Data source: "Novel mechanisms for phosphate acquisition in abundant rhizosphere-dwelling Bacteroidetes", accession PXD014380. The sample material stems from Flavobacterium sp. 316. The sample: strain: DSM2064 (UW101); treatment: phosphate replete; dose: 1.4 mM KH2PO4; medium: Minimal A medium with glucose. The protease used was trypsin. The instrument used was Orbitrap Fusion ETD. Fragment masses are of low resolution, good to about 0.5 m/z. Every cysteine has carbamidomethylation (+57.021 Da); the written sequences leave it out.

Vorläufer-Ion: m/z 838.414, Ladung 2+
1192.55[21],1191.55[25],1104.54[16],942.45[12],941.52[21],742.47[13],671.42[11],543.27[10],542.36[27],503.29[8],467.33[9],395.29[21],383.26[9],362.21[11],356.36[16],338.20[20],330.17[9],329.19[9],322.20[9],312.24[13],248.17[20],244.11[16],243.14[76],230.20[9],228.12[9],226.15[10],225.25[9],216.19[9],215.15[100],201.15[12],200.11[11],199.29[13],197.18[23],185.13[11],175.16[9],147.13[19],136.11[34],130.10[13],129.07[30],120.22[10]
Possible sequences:
#1 EIIESYAQAEFFTK (confidence 0.99)
Modified residues: none; Molecular formula: C78H114N16O25; Calculated monoisotopic mass: 1674.8141 Da; Explained intensity: 74%; Bond coverage: 11 of 13; Order not fixed by the main ion series: E1-I2, A7-Q8
Fragment annotation: {"120.22": "Imm-F", "129.07": "y1-H2O", "136.11": "Imm-Y", "147.13": "y1", "215.15": "a2", "225.25": "b2-H2O", "226.15": "b2-NH3", "230.20": "y2-H2O", "243.14": "b2", "248.17": "y2", "338.20": "b3-H2O", "356.36": "b3", "395.29": "y3", "467.33": "b4-H2O", "542.36": "y4", "543.27": "y4 isotope", "671.42": "y5", "742.47": "y6", "941.52": "y8", "942.45": "y8 isotope", "1104.54": "y9", "1191.55": "y10", "1192.55": "y10 isotope"}